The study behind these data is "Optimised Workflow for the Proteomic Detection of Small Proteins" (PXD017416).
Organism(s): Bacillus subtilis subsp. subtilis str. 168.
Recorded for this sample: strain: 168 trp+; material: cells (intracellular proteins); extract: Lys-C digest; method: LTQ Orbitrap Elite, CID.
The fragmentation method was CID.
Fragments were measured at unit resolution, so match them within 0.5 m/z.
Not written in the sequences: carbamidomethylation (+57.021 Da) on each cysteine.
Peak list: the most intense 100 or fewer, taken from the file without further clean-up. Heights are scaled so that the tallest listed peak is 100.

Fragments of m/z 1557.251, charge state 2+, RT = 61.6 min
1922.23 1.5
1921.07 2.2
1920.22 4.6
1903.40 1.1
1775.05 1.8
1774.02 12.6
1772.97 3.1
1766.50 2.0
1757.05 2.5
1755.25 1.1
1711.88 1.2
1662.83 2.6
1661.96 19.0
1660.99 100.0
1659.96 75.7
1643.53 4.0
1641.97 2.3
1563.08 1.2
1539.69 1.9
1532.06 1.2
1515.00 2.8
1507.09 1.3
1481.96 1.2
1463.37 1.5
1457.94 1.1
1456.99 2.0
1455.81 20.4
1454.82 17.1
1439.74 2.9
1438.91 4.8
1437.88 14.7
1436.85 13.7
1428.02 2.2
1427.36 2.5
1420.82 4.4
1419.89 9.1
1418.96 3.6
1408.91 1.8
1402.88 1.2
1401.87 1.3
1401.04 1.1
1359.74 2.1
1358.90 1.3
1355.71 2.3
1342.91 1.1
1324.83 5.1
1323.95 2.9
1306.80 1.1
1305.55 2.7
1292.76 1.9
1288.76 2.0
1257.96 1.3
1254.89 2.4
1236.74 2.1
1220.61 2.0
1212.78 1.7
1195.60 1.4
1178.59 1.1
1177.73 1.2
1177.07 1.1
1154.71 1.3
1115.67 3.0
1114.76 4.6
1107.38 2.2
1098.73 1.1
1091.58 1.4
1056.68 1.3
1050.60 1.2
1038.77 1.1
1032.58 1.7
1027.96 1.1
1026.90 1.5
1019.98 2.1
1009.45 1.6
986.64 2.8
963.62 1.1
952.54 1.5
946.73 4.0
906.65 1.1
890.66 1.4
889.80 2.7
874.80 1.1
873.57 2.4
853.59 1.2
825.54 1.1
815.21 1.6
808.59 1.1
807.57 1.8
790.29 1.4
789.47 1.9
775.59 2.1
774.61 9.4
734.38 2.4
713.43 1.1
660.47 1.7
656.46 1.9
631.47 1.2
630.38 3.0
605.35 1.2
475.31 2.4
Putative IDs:
1. AENYSLEVGSGSFIPGFEDQLVGLEAGAEK | 99%
Share of listed intensity explained: 36% | Bonds covered: 8 of 29 | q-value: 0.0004 | Protein match: Trigger factor (tig, P80698) | Position in protein: 184-213 | Measured neutral mass: 3112.487 Da | Residues whose order the peaks leave open: A1-S12, P15-D19, G23-E25, A26-K30
Assignments: 475.31 (y5); 774.61 (y8); 873.57 (y9); 986.64 (y10); 1114.76 (y11); 1659.96 (y16); 1772.97 (y17); 1920.22 (y18); 1454.82 (b14); 1641.97 (y16-H2O); 1324.83 (b13-NH3); 1436.85 (b14-H2O); 1437.88 (b14-NH3); 775.59 (y8 M+1); 1115.67 (y11 M+1); 1438.91 (b14-NH3 M+1); 1921.07 (y18 M+1)